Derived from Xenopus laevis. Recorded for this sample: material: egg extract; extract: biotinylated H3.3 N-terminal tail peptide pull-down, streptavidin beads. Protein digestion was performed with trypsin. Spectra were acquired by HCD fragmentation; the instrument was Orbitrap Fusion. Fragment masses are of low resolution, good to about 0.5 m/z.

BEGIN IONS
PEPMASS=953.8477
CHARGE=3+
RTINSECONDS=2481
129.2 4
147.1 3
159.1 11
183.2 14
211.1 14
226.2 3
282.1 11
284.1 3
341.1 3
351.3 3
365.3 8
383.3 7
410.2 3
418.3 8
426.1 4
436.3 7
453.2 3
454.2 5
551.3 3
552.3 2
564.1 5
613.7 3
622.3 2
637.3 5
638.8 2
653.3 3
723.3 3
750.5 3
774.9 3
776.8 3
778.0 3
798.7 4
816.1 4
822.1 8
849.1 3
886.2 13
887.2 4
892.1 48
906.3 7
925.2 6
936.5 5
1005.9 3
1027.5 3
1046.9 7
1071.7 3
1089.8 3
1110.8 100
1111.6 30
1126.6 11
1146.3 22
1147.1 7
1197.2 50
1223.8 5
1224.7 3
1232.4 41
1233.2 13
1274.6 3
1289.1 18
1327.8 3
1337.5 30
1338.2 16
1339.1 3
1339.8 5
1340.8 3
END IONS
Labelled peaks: y1-18 (129.2); y1 (147.1); a2 (159.1); b3 (284.1); b6-18 (551.3); y25-18(3+) or y25-17(3+) (886.2); y25(3+) (892.1); y20(2+) (1110.8); y10 (1126.6); y21(2+) (1146.3); y23(2+) (1232.4); y24(2+) (1289.1); y25(2+) (1337.5); y12 (1339.8); y12 isotope (1340.8)
Top candidate: SVPLATAPIAEQRADNVPTATVRQPEK
Confidence: 0.90
Alternative assignments: none
Modifications: none
Calculated monoisotopic mass: 2858.5250 Da
Error: -1.3 ppm
Matched intensity: 49%
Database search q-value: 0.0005